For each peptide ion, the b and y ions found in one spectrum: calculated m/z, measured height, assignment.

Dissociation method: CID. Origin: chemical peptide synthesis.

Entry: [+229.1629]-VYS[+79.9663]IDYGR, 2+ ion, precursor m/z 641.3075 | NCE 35
mz 232.140; abundance 0.020; id y2 | mz 329.239; abundance 0.060; id b1 | mz 395.204; abundance 1.000; id y3 | mz 477.192; abundance 0.010; id y7++ | mz 492.302; abundance 0.060; id b2
mz 510.231; abundance 0.080; id y4 | mz 623.315; abundance 0.290; id y5 | mz 659.300; abundance 0.020; id b3 | mz 772.384; abundance 0.020; id b4 | mz 790.313; abundance 0.290; id y6
mz 887.411; abundance 0.440; id b5 | mz 953.376; abundance 0.040; id y7 | mz 1050.475; abundance 0.040; id b6 | mz 1107.496; abundance 0.050; id b7

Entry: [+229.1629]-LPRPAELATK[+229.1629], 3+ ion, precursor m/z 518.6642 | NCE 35
mz 188.642; abundance 0.030; id y1++ | mz 239.165; abundance 0.020; id y2++ | mz 298.708; abundance 0.540; id b3++ | mz 343.254; abundance 0.510; id b1 | mz 347.234; abundance 0.020; id b4++
mz 376.276; abundance 0.380; id y1 | mz 382.753; abundance 0.130; id b5++ | mz 431.266; abundance 0.010; id y6++ | mz 440.307; abundance 0.030; id b2 | mz 447.274; abundance 0.840; id b6++
mz 477.323; abundance 0.780; id y2 | mz 479.792; abundance 0.060; id y7++ | mz 503.816; abundance 0.870; id b7++ | mz 539.335; abundance 0.210; id b8++ | mz 548.361; abundance 0.880; id y3
mz 557.843; abundance 0.020; id y8++ | mz 589.858; abundance 0.140; id b9++ | mz 596.408; abundance 0.080; id b3 | mz 606.369; abundance 1.000; id y9++ | mz 661.445; abundance 0.720; id y4
mz 693.461; abundance 0.010; id b4 | mz 790.487; abundance 0.130; id y5 | mz 861.524; abundance 0.020; id y6 | mz 893.541; abundance 0.040; id b6 | mz 958.577; abundance 0.270; id y7
mz 1006.625; abundance 0.020; id b7 | mz 1077.662; abundance 0.030; id b8 | mz 1178.709; abundance 0.020; id b9

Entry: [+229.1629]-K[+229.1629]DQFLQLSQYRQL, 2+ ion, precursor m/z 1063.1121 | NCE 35
mz 416.262; abundance 0.030; id y3 | mz 579.325; abundance 0.040; id y4 | mz 587.428; abundance 0.180; id b1 | mz 609.866; abundance 0.080; id b6++ | mz 666.408; abundance 0.070; id b7++
mz 702.455; abundance 1.000; id b2 | mz 707.383; abundance 0.040; id y5 | mz 709.924; abundance 0.040; id b8++ | mz 773.953; abundance 0.090; id b9++ | mz 794.416; abundance 0.200; id y6
mz 830.514; abundance 0.110; id b3 | mz 855.485; abundance 0.100; id b10++ | mz 907.500; abundance 0.130; id y7 | mz 933.536; abundance 0.450; id b11++ | mz 977.582; abundance 0.170; id b4
mz 997.565; abundance 0.510; id b12++ | mz 1035.558; abundance 0.140; id y8 | mz 1090.666; abundance 0.140; id b5 | mz 1148.642; abundance 0.110; id y9 | mz 1218.725; abundance 0.230; id b6
mz 1295.711; abundance 0.100; id y10 | mz 1331.809; abundance 0.180; id b7 | mz 1418.841; abundance 0.050; id b8 | mz 1423.769; abundance 0.870; id y11 | mz 1538.796; abundance 0.180; id y12
mz 1546.899; abundance 0.060; id b9 | mz 1709.963; abundance 0.020; id b10

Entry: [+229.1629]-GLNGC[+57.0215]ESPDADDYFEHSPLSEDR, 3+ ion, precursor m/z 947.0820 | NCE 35
mz 290.146; abundance 0.089; id y2 | mz 358.682; abundance 0.054; id y6++ | mz 400.276; abundance 0.071; id b2 | mz 402.198; abundance 0.071; id y7++ | mz 419.188; abundance 0.036; id y3
mz 470.728; abundance 0.143; id y8++ | mz 506.221; abundance 0.268; id y4 | mz 514.319; abundance 0.214; id b3 | mz 535.249; abundance 0.054; id y9++ | mz 571.340; abundance 0.071; id b4
mz 608.783; abundance 0.143; id y10++ | mz 619.305; abundance 0.089; id y5 | mz 690.315; abundance 0.322; id y11++ | mz 716.357; abundance 1.000; id y6 | mz 731.371; abundance 0.143; id b5
mz 747.828; abundance 0.357; id y12++ | mz 803.389; abundance 0.982; id y7 | mz 805.342; abundance 0.125; id y13++ | mz 840.860; abundance 0.447; id y14++ | mz 860.413; abundance 0.571; id b6
mz 898.374; abundance 0.125; id y15++ | mz 940.448; abundance 0.143; id y8 | mz 990.416; abundance 0.250; id y17++ | mz 1018.928; abundance 0.357; id b16++ | mz 1044.498; abundance 0.071; id b8
mz 1054.938; abundance 0.036; id y18++ | mz 1062.444; abundance 0.643; id b17++ | mz 1069.491; abundance 0.268; id y9 | mz 1110.971; abundance 0.089; id b18++ | mz 1134.953; abundance 0.054; id y19++
mz 1159.525; abundance 0.411; id b9 | mz 1163.464; abundance 0.054; id y20++ | mz 1167.513; abundance 0.161; id b19++ | mz 1216.559; abundance 0.143; id y10 | mz 1220.485; abundance 0.196; id y21++
mz 1230.562; abundance 0.125; id b10 | mz 1275.550; abundance 0.161; id b21++ | mz 1277.027; abundance 0.054; id y22++ | mz 1333.063; abundance 0.322; id b22++ | mz 1345.589; abundance 0.357; id b11
mz 1379.623; abundance 0.054; id y11 | mz 1460.616; abundance 0.447; id b12 | mz 1494.650; abundance 0.089; id y12 | mz 1609.677; abundance 0.036; id y13 | mz 1623.679; abundance 0.143; id b13
mz 1680.714; abundance 0.036; id y14 | mz 1770.748; abundance 0.089; id b14 | mz 1892.793; abundance 0.018; id y16 | mz 1899.790; abundance 0.143; id b15

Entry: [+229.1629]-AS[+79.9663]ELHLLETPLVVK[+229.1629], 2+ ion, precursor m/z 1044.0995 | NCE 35
mz 301.207; abundance 0.010; id b1 | mz 376.276; abundance 0.240; id y1 | mz 475.344; abundance 0.080; id y2 | mz 537.283; abundance 0.010; id b7++ | mz 574.413; abundance 0.040; id y3
mz 597.248; abundance 0.030; id b3 | mz 601.805; abundance 0.020; id b8++ | mz 620.908; abundance 0.010; id y9++ | mz 687.497; abundance 0.070; id y4 | mz 689.437; abundance 0.020; id y10++
mz 700.855; abundance 1.000; id b10++ | mz 710.332; abundance 0.070; id b4 | mz 745.979; abundance 0.020; id y11++ | mz 757.397; abundance 0.040; id b11++ | mz 784.549; abundance 0.250; id y5
mz 806.931; abundance 0.050; id b12++ | mz 810.500; abundance 0.030; id y12++ | mz 847.391; abundance 0.090; id b5 | mz 856.465; abundance 0.410; id b13++ | mz 885.597; abundance 0.220; id y6
mz 894.000; abundance 0.050; id y13++ | mz 960.475; abundance 0.160; id b6 | mz 1014.640; abundance 0.290; id y7 | mz 1073.559; abundance 0.060; id b7 | mz 1127.724; abundance 0.170; id y8
mz 1202.602; abundance 0.080; id b8 | mz 1240.808; abundance 0.120; id y9 | mz 1303.650; abundance 0.030; id b9 | mz 1377.867; abundance 0.110; id y10 | mz 1490.951; abundance 0.060; id y11
mz 1513.786; abundance 0.030; id b11 | mz 1612.855; abundance 0.040; id b12 | mz 1619.993; abundance 0.030; id y12 | mz 1711.923; abundance 0.040; id b13

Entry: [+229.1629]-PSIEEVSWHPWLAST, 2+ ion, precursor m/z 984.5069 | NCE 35
mz 414.255; abundance 0.010; id b2 | mz 499.248; abundance 0.020; id y8++ | mz 527.339; abundance 0.050; id b3 | mz 577.298; abundance 0.020; id y5 | mz 647.835; abundance 0.210; id b9++
mz 656.382; abundance 0.100; id b4 | mz 656.820; abundance 0.020; id y11++ | mz 674.351; abundance 0.310; id y6 | mz 696.361; abundance 0.040; id b10++ | mz 721.341; abundance 0.020; id y12++
mz 785.424; abundance 0.130; id b5 | mz 789.401; abundance 0.480; id b11++ | mz 811.410; abundance 0.100; id y7 | mz 821.399; abundance 0.030; id y14++ | mz 845.943; abundance 0.930; id b12++
mz 881.462; abundance 1.000; id b13++ | mz 884.493; abundance 0.250; id b6 | mz 924.978; abundance 0.170; id b14++ | mz 971.525; abundance 0.050; id b7 | mz 997.489; abundance 0.020; id y8
mz 1084.521; abundance 0.060; id y9 | mz 1157.604; abundance 0.150; id b8 | mz 1183.589; abundance 0.030; id y10 | mz 1294.663; abundance 0.800; id b9 | mz 1312.632; abundance 0.030; id y11
mz 1441.675; abundance 0.020; id y12

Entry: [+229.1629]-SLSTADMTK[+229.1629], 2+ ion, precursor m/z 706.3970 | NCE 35
mz 317.202; abundance 0.150; id b1 | mz 376.276; abundance 0.190; id y1 | mz 430.286; abundance 0.150; id b2 | mz 477.323; abundance 0.130; id y2 | mz 517.318; abundance 0.170; id b3
mz 608.364; abundance 1.000; id y3 | mz 618.366; abundance 0.130; id b4 | mz 689.403; abundance 0.160; id b5 | mz 723.391; abundance 0.160; id y4 | mz 794.428; abundance 0.170; id y5
mz 804.430; abundance 0.970; id b6 | mz 895.476; abundance 0.190; id y6 | mz 935.471; abundance 0.120; id b7 | mz 982.508; abundance 0.300; id y7 | mz 1036.518; abundance 0.100; id b8
mz 1095.592; abundance 0.130; id y8

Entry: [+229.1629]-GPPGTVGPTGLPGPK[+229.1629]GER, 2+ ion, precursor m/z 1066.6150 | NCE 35
mz 361.183; abundance 0.010; id y3 | mz 384.244; abundance 0.020; id b2 | mz 538.319; abundance 0.030; id b4 | mz 620.864; abundance 0.040; id y10++ | mz 639.366; abundance 0.160; id b5
mz 669.391; abundance 0.020; id y11++ | mz 697.901; abundance 0.020; id y12++ | mz 718.441; abundance 0.020; id y4 | mz 738.435; abundance 0.210; id b6 | mz 747.435; abundance 0.010; id y13++
mz 795.456; abundance 0.150; id b7 | mz 815.494; abundance 0.070; id y5 | mz 826.470; abundance 0.030; id y15++ | mz 872.515; abundance 0.030; id y6 | mz 874.996; abundance 0.030; id y16++
mz 886.527; abundance 0.010; id b15++ | mz 892.509; abundance 0.030; id b8 | mz 915.038; abundance 0.120; id b16++ | mz 923.523; abundance 1.000; id y17++ | mz 969.568; abundance 0.640; id y7
mz 979.559; abundance 0.170; id b17++ | mz 993.557; abundance 0.070; id b9 | mz 1050.578; abundance 0.100; id b10 | mz 1082.652; abundance 0.040; id y8 | mz 1139.673; abundance 0.090; id y9
mz 1163.662; abundance 0.390; id b11 | mz 1240.721; abundance 0.010; id y10 | mz 1260.715; abundance 0.010; id b12 | mz 1317.736; abundance 0.030; id b13 | mz 1337.774; abundance 0.160; id y11
mz 1394.795; abundance 0.400; id y12 | mz 1493.864; abundance 0.110; id y13 | mz 1594.911; abundance 0.050; id y14 | mz 1651.933; abundance 0.050; id y15 | mz 1748.986; abundance 0.090; id y16
mz 1772.047; abundance 0.020; id b15 | mz 1829.068; abundance 0.020; id b16 | mz 1846.038; abundance 0.080; id y17 | mz 1958.111; abundance 0.090; id b17

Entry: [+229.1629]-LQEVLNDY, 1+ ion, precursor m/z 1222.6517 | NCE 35
mz 343.254; abundance 0.020; id b1 | mz 471.313; abundance 0.150; id b2 | mz 600.355; abundance 0.510; id b3 | mz 699.424; abundance 0.570; id b4 | mz 812.508; abundance 0.470; id b5
mz 880.405; abundance 0.020; id y7 | mz 926.551; abundance 0.340; id b6 | mz 1041.578; abundance 1.000; id b7

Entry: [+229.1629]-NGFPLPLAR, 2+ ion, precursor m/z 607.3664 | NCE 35
mz 175.119; abundance 0.070; id y1 | mz 246.156; abundance 0.020; id y2 | mz 344.213; abundance 0.220; id b1 | mz 359.240; abundance 0.010; id y3 | mz 401.235; abundance 0.270; id b2
mz 456.293; abundance 0.200; id y4 | mz 548.303; abundance 0.830; id b3 | mz 569.377; abundance 0.030; id y5 | mz 645.356; abundance 0.100; id b4 | mz 666.430; abundance 0.890; id y6
mz 758.440; abundance 1.000; id b5 | mz 813.498; abundance 0.130; id y7 | mz 855.493; abundance 0.010; id b6 | mz 870.520; abundance 0.350; id y8 | mz 968.577; abundance 0.220; id b7
mz 1039.614; abundance 0.280; id b8